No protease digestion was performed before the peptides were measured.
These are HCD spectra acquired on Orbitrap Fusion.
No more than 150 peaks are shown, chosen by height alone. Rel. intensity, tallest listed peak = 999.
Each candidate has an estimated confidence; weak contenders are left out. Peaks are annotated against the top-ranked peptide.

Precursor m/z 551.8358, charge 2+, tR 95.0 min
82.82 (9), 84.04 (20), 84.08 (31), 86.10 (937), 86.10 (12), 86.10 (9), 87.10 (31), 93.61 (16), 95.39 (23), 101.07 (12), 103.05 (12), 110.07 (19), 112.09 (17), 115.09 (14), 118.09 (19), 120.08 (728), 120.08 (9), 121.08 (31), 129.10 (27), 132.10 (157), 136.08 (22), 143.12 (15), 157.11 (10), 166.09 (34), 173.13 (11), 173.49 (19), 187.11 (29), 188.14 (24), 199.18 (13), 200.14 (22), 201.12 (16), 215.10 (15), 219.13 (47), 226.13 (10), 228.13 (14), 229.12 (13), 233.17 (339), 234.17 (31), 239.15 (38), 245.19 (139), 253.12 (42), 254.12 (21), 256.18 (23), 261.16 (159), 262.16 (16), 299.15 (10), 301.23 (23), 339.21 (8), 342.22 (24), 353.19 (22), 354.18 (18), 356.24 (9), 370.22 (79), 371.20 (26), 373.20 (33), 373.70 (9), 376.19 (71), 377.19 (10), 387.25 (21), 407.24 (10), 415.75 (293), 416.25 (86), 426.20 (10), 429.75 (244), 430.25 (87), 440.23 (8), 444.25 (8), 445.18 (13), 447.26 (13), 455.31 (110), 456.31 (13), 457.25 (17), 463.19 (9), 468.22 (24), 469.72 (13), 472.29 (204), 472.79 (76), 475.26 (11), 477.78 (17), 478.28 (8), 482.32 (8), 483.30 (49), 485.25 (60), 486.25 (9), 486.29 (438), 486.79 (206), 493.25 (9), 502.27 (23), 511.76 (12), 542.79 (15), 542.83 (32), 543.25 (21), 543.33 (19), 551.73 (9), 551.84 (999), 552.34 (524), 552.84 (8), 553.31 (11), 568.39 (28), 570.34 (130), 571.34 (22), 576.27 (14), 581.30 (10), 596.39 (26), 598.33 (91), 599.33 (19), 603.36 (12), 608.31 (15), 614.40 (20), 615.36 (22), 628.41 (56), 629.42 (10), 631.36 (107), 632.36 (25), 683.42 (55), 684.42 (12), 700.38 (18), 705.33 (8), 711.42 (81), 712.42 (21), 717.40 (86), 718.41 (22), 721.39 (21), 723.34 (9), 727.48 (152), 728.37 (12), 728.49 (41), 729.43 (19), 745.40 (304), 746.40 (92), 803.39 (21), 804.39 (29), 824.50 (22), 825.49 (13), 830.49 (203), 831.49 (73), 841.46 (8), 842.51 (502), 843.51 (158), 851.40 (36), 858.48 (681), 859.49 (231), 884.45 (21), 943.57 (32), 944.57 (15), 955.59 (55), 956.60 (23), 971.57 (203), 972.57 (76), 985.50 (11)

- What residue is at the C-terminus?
  It is leucine or isoleucine (L/I).

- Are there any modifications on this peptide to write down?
  None to report.

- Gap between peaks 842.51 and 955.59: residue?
  The gap comes to 113.08. The residue that fits is leucine or isoleucine (L/I), residue mass 113.08.

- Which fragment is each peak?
  132.10 = y(1), 245.19 = y(2), 628.41 = y(5), 727.48 = y(6), 842.51 = y(7), 955.59 = y(8), 261.16 = b(2), 376.19 = b(3), 475.26 = b(4), 631.36 = b(5), 745.40 = b(6), 373.20 = b(6)^2, 858.48 = b(7), 429.75 = b(7)^2, 971.57 = b(8), 486.29 = b(8)^2, 824.50 = y(7)-18, 728.37 = b(6)-17, 841.46 = b(7)-17, 477.78 = b(8)-17^2, 233.17 = a(2), 447.26 = a(4), 603.36 = a(5), 717.40 = a(6), 830.49 = a(7), 943.57 = a(8), 542.83 = prec-18^2, 551.84 = prec^2, 187.11 = internal DV-28, 200.14 = internal NI-28, 201.12 = internal LD-28, 215.10 = internal DV, 228.13 = internal NI, 229.12 = internal LD, 256.18 = internal VR, 370.22 = internal VRN, 371.20 = internal DVR, 483.30 = internal VRNI, 485.25 = internal DVRN, 86.10 = imm. L/I, 112.09 = imm. R-17, 120.08 = imm. F, 87.10 = imm. L/I iso1, 121.08 = imm. F iso1, 234.17 = a(2) iso1, 262.16 = b(2) iso1, 373.70 = b(6)^2 iso1, 377.19 = b(3) iso1, 430.25 = b(7)^2 iso1, 478.28 = b(8)-17^2 iso1, 486.25 = internal DVRN iso1, 486.79 = b(8)^2 iso1, 543.33 = prec-18^2 iso1, 552.34 = prec^2 iso1, 552.84 = prec^2 iso2, 629.42 = y(5) iso1, 632.36 = b(5) iso1, 718.41 = a(6) iso1, 728.49 = y(6) iso1, 746.40 = b(6) iso1, 831.49 = a(7) iso1, 843.51 = y(7) iso1, 859.49 = b(7) iso1, 944.57 = a(8) iso1, 956.60 = y(8) iso1, 972.57 = b(8) iso1

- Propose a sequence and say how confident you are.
  FLDVRNIIL, firm
Probably mixed in: IM[Oxidation]DSLFQSF, charge 2, m/z 552.26; its peaks: 166.09 = y(1), 253.12 = y(2), 463.19 = b(4), 576.27 = b(5), 723.34 = b(6), 851.40 = b(7)